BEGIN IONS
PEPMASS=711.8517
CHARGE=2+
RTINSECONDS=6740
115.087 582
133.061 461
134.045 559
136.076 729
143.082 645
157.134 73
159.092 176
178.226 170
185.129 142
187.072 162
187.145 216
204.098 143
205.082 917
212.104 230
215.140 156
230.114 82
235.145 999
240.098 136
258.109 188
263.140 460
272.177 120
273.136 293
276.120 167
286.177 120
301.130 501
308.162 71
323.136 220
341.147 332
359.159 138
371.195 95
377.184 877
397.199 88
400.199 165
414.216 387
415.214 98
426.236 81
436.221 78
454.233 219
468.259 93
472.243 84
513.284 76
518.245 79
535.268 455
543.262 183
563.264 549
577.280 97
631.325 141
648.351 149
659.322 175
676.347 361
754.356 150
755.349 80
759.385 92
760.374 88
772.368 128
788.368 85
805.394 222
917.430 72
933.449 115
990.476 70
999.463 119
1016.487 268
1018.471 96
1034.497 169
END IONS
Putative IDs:
- YVNWIQ(deam)QTIAAN(deam) | 0.95
Elemental formula: C65H95N15O21
Theoretical neutral mass: 1421.6827 Da
Precursor mass error: +4.3 ppm
Backbone bonds with an ion: 10 of 11
Order not shown by the fragments: Y1-V2
Peaks accounted for: 115.087 (AA-CO internal) | 134.045 (y1) | 136.076 (immonium Y) | 143.082 (AA internal) | 157.134 (IA-CO internal) | 159.092 (immonium W) | 185.129 (IA internal) | 187.072 (y2-H2O) | 187.145 (TI-CO internal) | 205.082 (y2) | 212.104 (QT-H2O internal) | 215.140 (TI internal) | 230.114 (QT internal) | 235.145 (a2) | 258.109 (y3-H2O) | 263.140 (b2) | 273.136 (NW-CO internal) | 276.120 (y3) | 286.177 (TIA internal) | 301.130 (NW internal) | 341.147 (Q(deam)QT-H2O internal) | 359.159 (Q(deam)QT internal) | 371.195 (y4-H2O) | 377.184 (b3) | 400.199 (VNW internal) | 414.216 (NWI internal) | 472.243 (y5-H2O) | 513.284 (VNWI internal) | 535.268 (a4) | 563.264 (b4) | 648.351 (a5) | 659.322 (b5-NH3) | 676.347 (b5) | 788.368 (b6-NH3) | 805.394 (b6) | 933.449 (b7) | 1016.487 (b8-H2O) | 1034.497 (b8)

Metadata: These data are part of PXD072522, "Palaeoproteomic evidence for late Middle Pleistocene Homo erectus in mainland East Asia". Enamel demineralised/acid-etched in 5% HCl or 10% TFA without digestion; dentine demineralised (EDTA or 0.6 M HCl), ultrafiltered and trypsin-digested; nanoLC-MS/MS on Orbitrap Exploris 480 or Fusion Lumos, DDA. Peptides were produced with trypsin as the protease. Which fragmentation method? HCD.